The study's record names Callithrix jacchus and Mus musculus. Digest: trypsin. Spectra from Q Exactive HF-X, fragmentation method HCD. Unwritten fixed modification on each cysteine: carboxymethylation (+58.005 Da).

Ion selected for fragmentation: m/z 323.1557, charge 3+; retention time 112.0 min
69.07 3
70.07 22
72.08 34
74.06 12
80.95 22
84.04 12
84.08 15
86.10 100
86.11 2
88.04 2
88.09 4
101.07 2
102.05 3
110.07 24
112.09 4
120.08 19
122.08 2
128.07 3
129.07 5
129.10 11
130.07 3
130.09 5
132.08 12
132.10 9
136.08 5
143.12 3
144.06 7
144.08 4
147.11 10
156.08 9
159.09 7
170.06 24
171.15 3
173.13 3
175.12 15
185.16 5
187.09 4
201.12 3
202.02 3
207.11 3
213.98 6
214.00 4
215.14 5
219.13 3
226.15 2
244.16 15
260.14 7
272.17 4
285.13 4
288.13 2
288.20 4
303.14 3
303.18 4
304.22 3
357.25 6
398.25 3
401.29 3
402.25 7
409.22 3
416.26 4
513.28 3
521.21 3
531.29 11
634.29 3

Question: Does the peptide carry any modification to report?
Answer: Yes. To be listed: oxidation on M4.

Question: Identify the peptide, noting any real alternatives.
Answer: TTSM[Oxidation]DIQR, strong

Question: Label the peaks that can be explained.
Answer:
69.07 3 none
70.07 22 none
72.08 34 none
74.06 12 a(1)
80.95 22 none
84.04 12 immonium Q-NH3
84.08 15 none
86.10 100 immonium L/I
86.11 2 none
88.04 2 immonium D
88.09 4 none
101.07 2 immonium Q
102.05 3 none
110.07 24 none
112.09 4 immonium R-NH3
120.08 19 none
122.08 2 none
128.07 3 none
129.07 5 none
129.10 11 none
130.07 3 none
130.09 5 none
132.08 12 none
132.10 9 none
136.08 5 none
143.12 3 none
144.06 7 none
144.08 4 none
147.11 10 none
156.08 9 none
159.09 7 none
170.06 24 none
171.15 3 none
173.13 3 none
175.12 15 y(1)
185.16 5 none
187.09 4 none
201.12 3 none
202.02 3 none
207.11 3 none
213.98 6 none
214.00 4 none
215.14 5 none
219.13 3 none
226.15 2 none
244.16 15 none
260.14 7 none
272.17 4 none
285.13 4 none
288.13 2 none
288.20 4 none
303.14 3 none
303.18 4 y(2)
304.22 3 none
357.25 6 none
398.25 3 y(3)-H2O
401.29 3 none
402.25 7 none
409.22 3 none
416.26 4 y(3)
513.28 3 y(4)-H2O
521.21 3 none
531.29 11 y(4)
634.29 3 none

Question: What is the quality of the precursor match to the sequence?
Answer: By calculation the m/z is 323.1553, which means an error of +1.3 ppm.

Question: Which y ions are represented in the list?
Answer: y1, y2, y3 and y4.